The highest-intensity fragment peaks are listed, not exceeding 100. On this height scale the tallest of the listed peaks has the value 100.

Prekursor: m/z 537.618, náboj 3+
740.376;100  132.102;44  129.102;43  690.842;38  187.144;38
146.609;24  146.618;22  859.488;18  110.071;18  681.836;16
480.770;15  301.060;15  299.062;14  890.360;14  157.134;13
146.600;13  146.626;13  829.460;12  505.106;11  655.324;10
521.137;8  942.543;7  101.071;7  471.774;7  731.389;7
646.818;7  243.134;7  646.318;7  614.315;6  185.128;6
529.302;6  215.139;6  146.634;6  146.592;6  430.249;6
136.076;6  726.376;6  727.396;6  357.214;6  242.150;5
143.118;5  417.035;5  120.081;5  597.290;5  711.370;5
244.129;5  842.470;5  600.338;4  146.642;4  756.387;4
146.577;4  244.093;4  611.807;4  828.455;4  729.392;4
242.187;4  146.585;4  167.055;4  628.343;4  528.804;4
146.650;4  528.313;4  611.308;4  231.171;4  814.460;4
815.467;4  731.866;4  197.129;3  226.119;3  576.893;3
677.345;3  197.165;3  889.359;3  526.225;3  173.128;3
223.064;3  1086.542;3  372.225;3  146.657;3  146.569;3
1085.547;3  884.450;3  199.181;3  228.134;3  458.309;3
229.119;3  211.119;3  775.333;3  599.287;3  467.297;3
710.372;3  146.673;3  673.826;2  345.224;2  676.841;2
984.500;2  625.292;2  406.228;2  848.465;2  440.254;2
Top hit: KLEENLQETHSAVL
Match confidence: very strong
Mods: none
Elemental formula: C69H115N19O25
Calculated monoisotopic mass: 1609.8312 Da
Explained intensity: 36%
Backbone bonds with an ion: 10 of 13
Source protein: Solute carrier family 35 member F2 (SLC35F2, Q8IXU6)
Measured neutral mass: 1609.832 Da
Stretches of unproven order: K1-L2, E3-N5
Annotated peaks:
b13(2+): 740.376
y1: 132.102
b12(2+): 690.842
imm H: 110.071
b12-H2O(2+): 681.836
b11(2+): 655.324
imm Q: 101.071
b11-H2O(2+) isotope: 646.818
b11-H2O(2+): 646.318
b5: 614.315
b6: 727.396
b5-NH3: 597.290
y7: 756.387
b10(2+): 611.807
b2: 242.187
y2: 231.171
b13-NH3(2+): 731.866
b9 isotope: 1086.542
b9: 1085.547
y8: 884.450
b6-NH3: 710.372
b8: 984.500

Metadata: This sample is of Homo sapiens origin. Conditions of this sample: run type: fraction series; strain: SK-N-MC expressing HLA-A*02:01; material: cells; health: Ewing sarcoma; treatment: interferon gamma; dose: 100 IU/mL; time: 24 h; extract: HLA class I peptides (bb7.2 immunoprecipitation); fraction: 7. The peptides were analyzed without enzymatic digestion. Instrument used: Orbitrap Fusion. Fragmentation used: HCD.